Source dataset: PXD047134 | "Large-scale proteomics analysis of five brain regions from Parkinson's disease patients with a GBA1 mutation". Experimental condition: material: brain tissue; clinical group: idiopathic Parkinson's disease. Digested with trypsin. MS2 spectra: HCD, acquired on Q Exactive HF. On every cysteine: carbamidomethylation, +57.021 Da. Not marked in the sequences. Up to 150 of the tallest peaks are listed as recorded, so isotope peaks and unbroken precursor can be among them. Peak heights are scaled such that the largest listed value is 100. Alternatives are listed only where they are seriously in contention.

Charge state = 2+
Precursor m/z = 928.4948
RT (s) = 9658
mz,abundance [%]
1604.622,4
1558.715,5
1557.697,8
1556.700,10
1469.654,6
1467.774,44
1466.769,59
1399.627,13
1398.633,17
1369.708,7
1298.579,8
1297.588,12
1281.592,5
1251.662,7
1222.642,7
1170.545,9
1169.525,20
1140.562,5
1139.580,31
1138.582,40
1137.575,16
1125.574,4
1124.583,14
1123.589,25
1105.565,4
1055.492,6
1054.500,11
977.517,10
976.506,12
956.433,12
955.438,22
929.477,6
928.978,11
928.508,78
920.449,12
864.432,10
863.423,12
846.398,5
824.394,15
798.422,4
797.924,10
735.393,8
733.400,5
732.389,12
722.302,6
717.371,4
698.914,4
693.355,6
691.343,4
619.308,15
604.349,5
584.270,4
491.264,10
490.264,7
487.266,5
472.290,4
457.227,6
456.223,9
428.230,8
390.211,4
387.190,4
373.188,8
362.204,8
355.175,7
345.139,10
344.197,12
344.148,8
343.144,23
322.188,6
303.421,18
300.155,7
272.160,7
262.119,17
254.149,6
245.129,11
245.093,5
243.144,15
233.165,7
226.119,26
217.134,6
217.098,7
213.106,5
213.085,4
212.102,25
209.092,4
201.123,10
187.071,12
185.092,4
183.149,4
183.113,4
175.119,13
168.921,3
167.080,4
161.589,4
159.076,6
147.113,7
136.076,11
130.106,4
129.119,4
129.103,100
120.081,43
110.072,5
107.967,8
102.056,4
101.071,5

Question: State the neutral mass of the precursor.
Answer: The calculation (m/z − 1.00728) × 2 returns 1854.975 Da.

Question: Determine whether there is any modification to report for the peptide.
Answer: No modification to report.

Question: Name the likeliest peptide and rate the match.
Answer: FNKPFVFLMIEQNTK (0.99)

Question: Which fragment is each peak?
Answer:
101.07 imm Q
102.06 imm E
120.08 imm F
129.10 y1-H2O
130.11 y1-H2O M+1
147.11 y1
245.09 b2-NH3
262.12 b2
344.20 y3-H2O
362.20 y3
373.19 b3-NH3
390.21 b3
472.29 int. KPFV
487.27 b4
490.26 y4
491.26 int. PFVF
604.35 int. PFVFL
619.31 y5
732.39 y6
735.39 int. PFVFLM
797.92 y13(2+)
798.42 y13(2+) M+1
846.40 y7-NH3
863.42 y7
864.43 y7 M+1
976.51 y8
977.52 y8 M+1
1105.57 y9-H2O
1123.59 y9
1124.58 y9 M+1
1222.64 y10
1369.71 y11
1466.77 y12
1467.77 y12 M+1

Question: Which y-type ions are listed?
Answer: y1, y3, y4, y5, y6, y7, y8, y9, y10, y11, y12 and y13.

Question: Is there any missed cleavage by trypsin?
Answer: No.